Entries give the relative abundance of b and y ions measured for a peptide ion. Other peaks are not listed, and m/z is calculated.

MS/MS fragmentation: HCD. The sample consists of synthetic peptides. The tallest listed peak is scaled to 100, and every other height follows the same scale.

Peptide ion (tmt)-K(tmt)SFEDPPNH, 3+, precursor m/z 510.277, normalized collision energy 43
533.30 : 100 <b_5^2> / 156.08 : 64 <y_1> / 475.79 : 21 <b_4^2>
464.23 : 11 <y_4> / 411.27 : 9 <b_3^2> / 581.83 : 9 <b_6^2>
1065.60 : 9 <b_5> / 367.17 : 8 <y_3> / 337.73 : 7 <b_2^2>
270.12 : 4 <y_2> / 294.22 : 3 <b_1^2> / 587.43 : 3 <b_1>
674.46 : 2 <b_2> / 821.53 : 2 <b_3> / 950.57 : 2 <b_4>

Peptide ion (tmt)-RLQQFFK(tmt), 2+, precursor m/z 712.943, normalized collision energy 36
376.28 : 100 <y_1> / 1039.61 : 90 <y_6> / 386.27 : 79 <b_1>
523.34 : 47 <y_2> / 670.41 : 45 <y_3> / 1049.61 : 37 <b_6>
926.53 : 35 <y_5> / 798.47 : 29 <y_4> / 755.47 : 14 <b_4>
902.54 : 10 <b_5> / 499.36 : 9 <b_2> / 451.77 : 6 <b_5^2>
525.31 : 6 <b_6^2>

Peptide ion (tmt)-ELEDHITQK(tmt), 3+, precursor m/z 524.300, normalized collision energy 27
427.22 : 100 <b_5^2> / 605.38 : 95 <y_3> / 483.76 : 45 <b_6^2>
504.33 : 26 <y_2> / 534.28 : 24 <b_7^2> / 716.37 : 21 <b_4>
853.43 : 17 <b_5> / 376.28 : 15 <y_1> / 718.47 : 12 <y_4>
485.78 : 10 <y_6^2> / 601.34 : 8 <b_3> / 598.31 : 7 <b_8^2>
303.19 : 4 <y_3^2> / 359.74 : 4 <y_4^2> / 252.67 : 1 <y_2^2>

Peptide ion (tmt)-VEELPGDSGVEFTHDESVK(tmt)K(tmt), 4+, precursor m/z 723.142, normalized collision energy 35
700.41 : 100 <b_4> / 587.32 : 67 <b_3> / 701.41 : 62 <y_8^2>
582.36 : 41 <y_6^2> / 650.88 : 41 <y_7^2> / 839.46 : 36 <y_10^2>
774.94 : 32 <y_9^2> / 1113.56 : 32 <b_9> / 524.84 : 28 <y_5^2>
969.51 : 22 <b_7> / 434.26 : 16 <y_7^3> / 458.28 : 16 <b_2>
376.28 : 11 <y_1> / 460.32 : 11 <y_4^2> / 1095.58 : 11 <y_16^2>
730.72 : 9 <y_16^3> / 329.24 : 8 <b_1> / 1341.67 : 8 <b_11>
467.94 : 7 <y_8^3> / 516.96 : 7 <y_9^3> / 917.51 : 7 <y_12^2>
1163.70 : 7 <y_6> / 733.53 : 6 <y_2> / 854.48 : 6 <b_6>
919.63 : 6 <y_4> / 961.03 : 6 <y_13^2> / 1056.54 : 6 <b_8>
1212.63 : 6 <b_10> / 641.02 : 5 <y_13^3> / 1047.05 : 5 <y_15^2>
559.98 : 4 <y_10^3> / 889.00 : 4 <y_11^2> / 1048.68 : 4 <y_5>
612.01 : 3 <y_12^3> / 1018.54 : 3 <y_14^2> / 1300.76 : 3 <y_7>
367.27 : 2 <y_2^2> / 416.80 : 2 <y_3^2> / 593.00 : 2 <y_11^3>
832.60 : 2 <y_3> / 1401.81 : 2 <y_8> / 797.46 : 1 <b_5>
1488.74 : 1 <b_12>

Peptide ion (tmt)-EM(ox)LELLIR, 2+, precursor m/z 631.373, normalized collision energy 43
175.12 : 100 <y_1> / 359.21 : 31 <b_1> / 514.37 : 28 <y_4>
748.37 : 12 <b_4> / 288.20 : 9 <y_2> / 756.50 : 8 <y_6>
506.25 : 7 <b_2> / 861.46 : 7 <b_5> / 401.29 : 6 <y_3>
643.41 : 6 <y_5> / 619.33 : 4 <b_3> / 974.54 : 2 <b_6>

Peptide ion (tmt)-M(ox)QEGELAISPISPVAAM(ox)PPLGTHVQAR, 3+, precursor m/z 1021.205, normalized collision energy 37
1075.60 : 100 <y_10> / 538.30 : 51 <y_10^2> / 820.37 : 49 <b_5>
1004.49 : 46 <b_7> / 933.45 : 27 <b_6> / 978.55 : 23 <y_9>
1117.58 : 23 <b_8> / 489.78 : 22 <y_9^2> / 1204.61 : 19 <b_9>
768.41 : 17 <y_7> / 374.21 : 13 <y_3> / 610.34 : 11 <y_5>
634.31 : 11 <b_3> / 175.12 : 10 <y_1> / 377.21 : 8 <b_1>
473.28 : 8 <y_4> / 881.50 : 7 <y_8> / 505.26 : 6 <b_2>
711.39 : 6 <y_6> / 246.16 : 5 <y_2> / 356.20 : 5 <y_6^2>
691.33 : 5 <b_4> / 384.71 : 4 <y_7^2> / 1222.64 : 4 <y_11>
1293.67 : 3 <y_12> / 1364.71 : 3 <y_13> / 611.82 : 2 <y_11^2>
1414.74 : 2 <b_11> / 1501.78 : 2 <b_12> / 1560.83 : 2 <y_15>
305.67 : 1 <y_5^2>

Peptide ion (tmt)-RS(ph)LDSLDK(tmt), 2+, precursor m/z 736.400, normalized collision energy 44
376.28 : 100 <y_1> / 386.27 : 45 <b_1> / 691.42 : 29 <y_4>
491.30 : 14 <y_2> / 919.53 : 8 <y_6> / 604.39 : 6 <y_3>
806.45 : 5 <y_5>

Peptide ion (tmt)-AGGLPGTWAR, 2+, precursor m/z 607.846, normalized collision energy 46
528.33 : 100 <b_4> / 415.25 : 95 <b_3> / 175.12 : 85 <y_1>
682.41 : 29 <b_6> / 301.21 : 24 <b_1> / 687.36 : 22 <y_6>
358.23 : 18 <b_2> / 783.46 : 14 <b_7> / 246.16 : 11 <y_2>
432.24 : 10 <y_3> / 914.48 : 9 <y_9> / 533.28 : 4 <y_4>
590.30 : 4 <y_5> / 625.39 : 4 <b_5> / 800.44 : 3 <y_7>
857.46 : 3 <y_8>

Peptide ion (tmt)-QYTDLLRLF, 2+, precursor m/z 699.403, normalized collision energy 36
737.37 : 100 <b_4> / 661.44 : 67 <y_5> / 850.45 : 49 <b_5>
560.32 : 42 <b_7^2> / 1040.58 : 27 <y_8> / 358.23 : 22 <b_1>
963.53 : 18 <b_6> / 877.51 : 11 <y_7> / 521.29 : 10 <b_2>
279.17 : 6 <y_2> / 616.86 : 6 <b_8^2> / 622.34 : 6 <b_3>
776.47 : 6 <y_6> / 435.27 : 4 <y_3> / 548.36 : 4 <y_4>
166.09 : 3 <y_1>